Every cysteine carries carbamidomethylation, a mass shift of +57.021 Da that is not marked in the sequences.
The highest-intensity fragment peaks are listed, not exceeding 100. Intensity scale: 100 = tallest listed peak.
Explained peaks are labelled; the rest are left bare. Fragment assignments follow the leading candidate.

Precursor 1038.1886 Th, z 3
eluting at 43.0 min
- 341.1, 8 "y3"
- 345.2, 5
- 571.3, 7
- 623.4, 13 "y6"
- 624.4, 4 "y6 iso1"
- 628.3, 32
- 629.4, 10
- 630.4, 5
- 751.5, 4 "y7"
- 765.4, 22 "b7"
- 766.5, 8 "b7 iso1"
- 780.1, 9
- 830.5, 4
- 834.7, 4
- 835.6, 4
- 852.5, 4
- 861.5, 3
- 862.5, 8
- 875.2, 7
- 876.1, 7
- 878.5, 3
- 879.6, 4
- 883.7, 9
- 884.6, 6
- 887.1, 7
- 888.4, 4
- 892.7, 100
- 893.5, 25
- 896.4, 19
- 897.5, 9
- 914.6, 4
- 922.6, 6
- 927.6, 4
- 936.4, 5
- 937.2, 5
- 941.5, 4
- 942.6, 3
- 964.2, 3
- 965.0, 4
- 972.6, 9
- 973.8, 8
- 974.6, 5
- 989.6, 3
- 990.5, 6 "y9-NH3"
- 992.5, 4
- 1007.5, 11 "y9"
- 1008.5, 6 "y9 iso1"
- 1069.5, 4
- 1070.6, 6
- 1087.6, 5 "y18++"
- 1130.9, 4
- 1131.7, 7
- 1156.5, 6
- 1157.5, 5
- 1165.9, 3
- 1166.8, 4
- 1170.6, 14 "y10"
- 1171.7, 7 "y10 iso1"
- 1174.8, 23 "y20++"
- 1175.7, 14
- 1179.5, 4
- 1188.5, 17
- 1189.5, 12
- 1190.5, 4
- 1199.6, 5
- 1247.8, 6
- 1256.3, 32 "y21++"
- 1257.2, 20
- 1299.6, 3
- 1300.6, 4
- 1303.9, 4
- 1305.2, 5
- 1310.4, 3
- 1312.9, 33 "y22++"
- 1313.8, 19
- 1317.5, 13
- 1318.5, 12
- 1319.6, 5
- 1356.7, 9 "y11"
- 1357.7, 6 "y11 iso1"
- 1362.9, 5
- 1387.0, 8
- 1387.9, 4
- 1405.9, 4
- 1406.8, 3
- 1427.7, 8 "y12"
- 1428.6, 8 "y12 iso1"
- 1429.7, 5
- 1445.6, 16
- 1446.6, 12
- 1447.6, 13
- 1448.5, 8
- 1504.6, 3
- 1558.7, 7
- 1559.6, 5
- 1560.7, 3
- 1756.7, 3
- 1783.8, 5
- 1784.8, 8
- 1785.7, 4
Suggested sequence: SSQSVLYSSNNKNYLAWYQQKPGQPPK (0.99)
Chemical formula: C140H210N38O43 | Calculated mass: 3111.5414 Da | Matched intensity: 25% | Cleavages seen: 11 of 26 | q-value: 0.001 | Protein match: Immunoglobulin kappa variable 4-1 (IGKV4-1, P06312) | Residues: 45-71

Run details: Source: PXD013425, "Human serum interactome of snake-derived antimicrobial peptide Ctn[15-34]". The sample originates from Homo sapiens. Digestion: trypsin. The instrument in this experiment was LTQ Orbitrap Velos; ions were fragmented by CID. Fragments were measured at unit resolution, so match them within 0.5 m/z.